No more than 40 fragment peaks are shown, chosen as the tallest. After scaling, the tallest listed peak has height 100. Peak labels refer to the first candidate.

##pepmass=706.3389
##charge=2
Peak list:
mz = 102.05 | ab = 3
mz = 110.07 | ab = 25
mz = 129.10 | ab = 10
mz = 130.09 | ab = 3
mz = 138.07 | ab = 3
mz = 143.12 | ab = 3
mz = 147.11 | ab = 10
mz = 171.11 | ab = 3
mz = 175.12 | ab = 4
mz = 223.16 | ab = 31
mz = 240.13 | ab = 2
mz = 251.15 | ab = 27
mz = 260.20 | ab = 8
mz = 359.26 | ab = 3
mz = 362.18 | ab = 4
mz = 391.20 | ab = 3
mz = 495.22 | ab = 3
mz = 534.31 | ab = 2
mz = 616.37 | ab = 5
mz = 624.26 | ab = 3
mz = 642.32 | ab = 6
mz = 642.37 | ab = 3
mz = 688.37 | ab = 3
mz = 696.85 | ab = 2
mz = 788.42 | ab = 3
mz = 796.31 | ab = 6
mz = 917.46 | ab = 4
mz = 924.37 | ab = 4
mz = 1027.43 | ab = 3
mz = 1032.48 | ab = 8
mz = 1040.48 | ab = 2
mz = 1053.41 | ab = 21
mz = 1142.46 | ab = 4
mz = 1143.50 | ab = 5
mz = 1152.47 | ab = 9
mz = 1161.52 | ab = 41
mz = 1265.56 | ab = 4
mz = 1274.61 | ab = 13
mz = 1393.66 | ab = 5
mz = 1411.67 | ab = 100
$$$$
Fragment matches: 147.11 [y1] | 260.20 [y2] | 359.26 [y3] | 616.37 [y5] | 788.42 [y7] | 917.46 [y8] | 1032.48 [y9] | 1161.52 [y10] | 1274.61 [y11] | 251.15 [b2] | 495.22 [b4] | 624.26 [b5] | 796.31 [b7] | 924.37 [b8] | 1053.41 [b9] | 1152.47 [b10] | 1265.56 [b11] | 129.10 [y1-18] | 130.09 [y1-17] | 1143.50 [y10-18] | 362.18 [b3-18] | 223.16 [a2] | 1411.67 [prec] | 102.05 [Imm-E] | 110.07 [Imm-H]
Best hit: HIEDEGDQEVLK
Confidence in the match: very high
PTMs: none
Precursor error: +0.4 ppm
Matched intensity: 89%
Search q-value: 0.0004
Neutral mass: 1410.663 Da

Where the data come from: Organism of origin: Nicotiana benthamiana. Experimental condition: material: leaf nuclear fractions and isolated Cajal bodies; extract: fluorescence-activated sorted nuclei and particles, crosslink reversed; method: label-free, Orbitrap Exploris 480, top20 HCD; pooled peak list. Digestion was done with trypsin. Multiply charged fragments may be listed at their singly charged m/z, since the data were charge-deconvoluted.